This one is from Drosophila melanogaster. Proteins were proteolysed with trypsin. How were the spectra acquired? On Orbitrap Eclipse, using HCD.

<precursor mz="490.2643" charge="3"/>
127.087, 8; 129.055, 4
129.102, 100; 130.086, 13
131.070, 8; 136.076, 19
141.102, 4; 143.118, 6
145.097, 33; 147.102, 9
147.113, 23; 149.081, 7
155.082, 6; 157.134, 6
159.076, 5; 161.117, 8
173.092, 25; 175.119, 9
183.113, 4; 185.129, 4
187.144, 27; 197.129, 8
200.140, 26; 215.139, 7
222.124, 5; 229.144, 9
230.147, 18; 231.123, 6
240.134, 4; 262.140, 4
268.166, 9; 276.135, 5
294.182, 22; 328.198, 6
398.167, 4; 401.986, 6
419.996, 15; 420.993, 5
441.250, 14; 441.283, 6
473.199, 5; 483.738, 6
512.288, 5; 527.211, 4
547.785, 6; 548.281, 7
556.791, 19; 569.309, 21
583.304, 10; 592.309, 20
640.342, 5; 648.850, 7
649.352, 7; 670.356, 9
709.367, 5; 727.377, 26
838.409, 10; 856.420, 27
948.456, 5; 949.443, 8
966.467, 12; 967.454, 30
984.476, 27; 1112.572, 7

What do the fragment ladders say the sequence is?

Precursor (3+) at m/z 490.2643: neutral mass 1467.771 Da.

y ladder as read from the C-terminus, with water plus a proton (19.018) as the base:
y1 147.113: +128.095 = K
y2 294.182: +147.069 = F
y3 441.250: +147.068 = F
y4 512.288: +71.038 = A
y5 569.309: +57.021 = G
y6 670.356: +101.047 = T
y7 727.377: +57.021 = G
y8 856.420: +129.043 = E
y9 984.476: +128.056 = Q
y10 1112.572: +128.096 = K
From the final y ion to the full peptide (MH+): 356.21 = an unread stretch

The steps fix [356.21]KQEGTGAFFK, where a mass stands for residues that they leave open.

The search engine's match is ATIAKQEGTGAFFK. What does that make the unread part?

356.21: ATIA, 356.206 by calculation
The whole peptide comes to 1467.772 Da, against 1467.771 measured.

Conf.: high, 99%
Identified fragments:
y1 147.113
y2 294.182
y3 441.250
y4 512.288
y5 569.309
y6 670.356
y7 727.377
y8 856.420
y9 984.476
y10 1112.572
y10²⁺ 556.791
y11²⁺ 592.309
y12²⁺ 648.850
b2 173.092
y1-H2O 129.102
y1-NH3 130.086
y7-H2O 709.367
y8-H2O 838.409
y9-H2O 966.467
y9-NH3 967.454
y9-H2O²⁺ 483.738
y10-H2O²⁺ 547.785
y10-NH3²⁺ 548.281
y11-H2O²⁺ 583.304
y12-NH3²⁺ 640.342
b2-H2O 155.082
b3-H2O 268.166
a2 145.097
int(IA-CO) 157.134
int(GT) 159.076
int(IA) 185.129
int(TI-CO) 187.144
int(TI-H2O) 197.129
int(AK) 200.140
int(TI) 215.139
int(GAF) 276.135
int(AKQ) 328.198
int(IAKQ) 441.283
y12²⁺ iso1 649.352